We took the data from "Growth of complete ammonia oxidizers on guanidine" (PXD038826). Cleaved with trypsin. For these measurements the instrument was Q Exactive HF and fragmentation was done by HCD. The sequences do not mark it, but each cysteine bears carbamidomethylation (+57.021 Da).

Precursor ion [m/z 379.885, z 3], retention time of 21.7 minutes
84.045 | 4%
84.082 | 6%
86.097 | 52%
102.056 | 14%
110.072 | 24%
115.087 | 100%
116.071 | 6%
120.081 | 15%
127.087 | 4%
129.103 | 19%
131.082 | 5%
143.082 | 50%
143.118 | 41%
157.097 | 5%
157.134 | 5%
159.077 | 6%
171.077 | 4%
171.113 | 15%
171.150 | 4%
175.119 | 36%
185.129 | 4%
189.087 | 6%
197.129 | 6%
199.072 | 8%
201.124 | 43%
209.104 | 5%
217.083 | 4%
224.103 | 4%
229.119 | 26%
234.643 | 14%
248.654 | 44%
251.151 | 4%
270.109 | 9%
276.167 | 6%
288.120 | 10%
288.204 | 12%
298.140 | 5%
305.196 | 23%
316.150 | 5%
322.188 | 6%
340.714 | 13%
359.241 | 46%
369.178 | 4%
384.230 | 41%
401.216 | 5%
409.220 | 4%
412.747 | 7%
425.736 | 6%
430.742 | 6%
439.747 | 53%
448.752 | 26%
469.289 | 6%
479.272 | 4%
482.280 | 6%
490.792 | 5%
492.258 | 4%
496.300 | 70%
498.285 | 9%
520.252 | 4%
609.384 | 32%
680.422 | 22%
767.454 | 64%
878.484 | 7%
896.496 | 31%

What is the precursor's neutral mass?
First m/z − 1.00728, then × 3: 1136.633 Da.

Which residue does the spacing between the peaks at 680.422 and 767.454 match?
The gap equals 87.032 and corresponds to serine (S), which has a residue mass of 87.032.

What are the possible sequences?
AAVESALHAIR (firm, 99%)

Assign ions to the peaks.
{"y1 +R": 175.119, "y2 +I": 288.204, "y3 +A": 359.241, "y4 +H": 496.300, "y4++": 248.654, "y5 +L": 609.384, "y5++": 305.196, "y6 +A": 680.422, "y6++": 340.714, "y7 +S": 767.454, "y7++": 384.230, "y8 +E": 896.496, "y8++": 448.752, "y9++ +V": 498.285, "b2 +AA": 143.082, "y4-NH3": 479.272, "y8-H2O": 878.484, "y8-H2O++": 439.747, "a2": 115.087, "internal-SA-CO": 131.082, "internal-AV-CO": 143.118, "internal-AL-CO": 157.134, "internal-SA": 159.077, "internal-AV": 171.113, "internal-AL": 185.129, "internal-ES-CO": 189.087, "internal-ES-H2O": 199.072, "internal-VE-CO": 201.124, "internal-HA": 209.104, "internal-ES": 217.083, "internal-VE": 229.119, "internal-LH": 251.151, "internal-ESA-H2O": 270.109, "internal-ESA": 288.120, "internal-VES-H2O": 298.140, "internal-VES": 316.150, "internal-ALH": 322.188, "internal-SALH": 409.220, "imm(E-H2O)": 84.045, "imm(L/I)": 86.097, "imm(E)": 102.056, "imm(H)": 110.072}